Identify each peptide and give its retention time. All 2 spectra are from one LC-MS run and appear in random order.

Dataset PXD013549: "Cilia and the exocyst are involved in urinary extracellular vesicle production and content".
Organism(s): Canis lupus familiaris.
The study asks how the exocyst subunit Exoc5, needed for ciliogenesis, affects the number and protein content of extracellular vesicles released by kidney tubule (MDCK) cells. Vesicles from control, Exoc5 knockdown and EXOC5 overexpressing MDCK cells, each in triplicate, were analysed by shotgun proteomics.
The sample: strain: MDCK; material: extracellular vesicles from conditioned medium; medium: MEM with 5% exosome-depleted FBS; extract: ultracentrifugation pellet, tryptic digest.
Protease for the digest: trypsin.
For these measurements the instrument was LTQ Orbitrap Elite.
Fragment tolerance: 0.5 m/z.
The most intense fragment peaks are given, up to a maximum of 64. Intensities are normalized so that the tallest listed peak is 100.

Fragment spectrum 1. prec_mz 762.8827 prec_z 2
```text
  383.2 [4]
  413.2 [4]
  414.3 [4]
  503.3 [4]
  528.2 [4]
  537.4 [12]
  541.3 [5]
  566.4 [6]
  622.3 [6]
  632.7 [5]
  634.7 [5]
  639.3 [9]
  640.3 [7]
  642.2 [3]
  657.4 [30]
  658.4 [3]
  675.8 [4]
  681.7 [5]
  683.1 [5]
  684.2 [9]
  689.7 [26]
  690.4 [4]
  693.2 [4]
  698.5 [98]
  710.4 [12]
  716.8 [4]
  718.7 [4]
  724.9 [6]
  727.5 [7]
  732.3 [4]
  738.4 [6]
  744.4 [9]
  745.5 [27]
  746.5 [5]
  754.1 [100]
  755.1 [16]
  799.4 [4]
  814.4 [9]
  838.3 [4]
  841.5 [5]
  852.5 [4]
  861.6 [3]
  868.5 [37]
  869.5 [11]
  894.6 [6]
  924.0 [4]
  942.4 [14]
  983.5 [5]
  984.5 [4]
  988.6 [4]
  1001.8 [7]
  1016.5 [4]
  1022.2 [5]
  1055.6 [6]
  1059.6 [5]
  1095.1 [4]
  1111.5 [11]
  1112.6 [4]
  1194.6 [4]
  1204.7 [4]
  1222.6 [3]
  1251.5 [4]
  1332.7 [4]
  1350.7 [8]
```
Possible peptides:
#1 EQRQDIAFAYQR (99%)
Peak labels: 754.1 is prec-18^2; 698.5 is y11^2; 868.5 is y7; 657.4 is b5; 537.4 is y4; 869.5 is y7 13C; 1111.5 is y9; 684.2 is y5; 639.3 is b5-18; 1350.7 is b11; 738.4 is y6-17; 983.5 is y8; 841.5 is b7; 1059.6 is b9; 988.6 is b8; 1204.7 is b10-18; 1112.6 is y9 13C; 984.5 is y8 13C; 1332.7 is b11-18; 1194.6 is a10; 658.4 is b5 13C; 1222.6 is b10
Recorded at 61.6 min

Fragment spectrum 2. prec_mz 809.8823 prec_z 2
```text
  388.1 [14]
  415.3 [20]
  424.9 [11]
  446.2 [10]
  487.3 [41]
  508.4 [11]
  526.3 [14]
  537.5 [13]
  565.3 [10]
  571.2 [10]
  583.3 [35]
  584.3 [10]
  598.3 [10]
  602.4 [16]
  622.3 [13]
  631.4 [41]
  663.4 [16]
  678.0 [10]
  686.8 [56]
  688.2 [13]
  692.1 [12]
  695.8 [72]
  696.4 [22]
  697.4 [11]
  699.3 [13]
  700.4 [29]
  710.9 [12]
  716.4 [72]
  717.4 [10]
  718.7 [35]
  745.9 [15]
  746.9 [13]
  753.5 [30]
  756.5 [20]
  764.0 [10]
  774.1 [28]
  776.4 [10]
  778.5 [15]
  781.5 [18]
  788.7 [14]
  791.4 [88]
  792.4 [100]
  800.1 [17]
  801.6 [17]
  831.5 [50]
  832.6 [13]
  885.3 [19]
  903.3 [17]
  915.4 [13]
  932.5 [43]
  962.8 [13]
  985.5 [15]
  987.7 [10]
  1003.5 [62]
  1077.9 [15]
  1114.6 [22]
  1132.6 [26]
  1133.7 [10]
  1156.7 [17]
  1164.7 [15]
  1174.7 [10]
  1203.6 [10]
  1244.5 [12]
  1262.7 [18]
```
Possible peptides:
#1 LDEEEATDNDLRAK (99%)
Peak labels: 716.4 is y6; 695.8 is y12^2; 1003.5 is y9; 831.5 is y7; 932.5 is y8; 487.3 is y4 or b4; 631.4 is y11^2; 753.5 is y13^2; 1132.6 is y10; 885.3 is b8-18; 903.3 is b8; 602.4 is y5; 985.5 is y9-18; 832.6 is y7 13C; 915.4 is y8-17; 717.4 is y6 13C; 598.3 is b5-18; 1133.7 is y10 13C
Recorded at 60.6 min